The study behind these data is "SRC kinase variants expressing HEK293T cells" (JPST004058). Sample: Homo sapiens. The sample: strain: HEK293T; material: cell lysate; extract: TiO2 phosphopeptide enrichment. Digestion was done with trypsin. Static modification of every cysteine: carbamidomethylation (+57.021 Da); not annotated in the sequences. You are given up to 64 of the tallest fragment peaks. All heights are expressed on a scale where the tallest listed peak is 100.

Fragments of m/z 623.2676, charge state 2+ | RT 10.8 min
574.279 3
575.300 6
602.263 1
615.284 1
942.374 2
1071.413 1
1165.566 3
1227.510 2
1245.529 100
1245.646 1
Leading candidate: LGRY(+79.97)NEEER (probable)
Elemental formula: C48H77N16O21P | Calculated mass: 1244.5187 Da | Precursor mass error: +1.6 ppm | Observed mass: 1244.521 Da | Order not fixed by the main ion series: L1-E7
Assigned peaks:
574.279 3 precursor-98(2+)
575.300 6 ?
602.263 1 ?
615.284 1 ?
942.374 2 b7
1071.413 1 b8
1165.566 3 ?
1227.510 2 ?
1245.529 100 precursor
1245.646 1 ?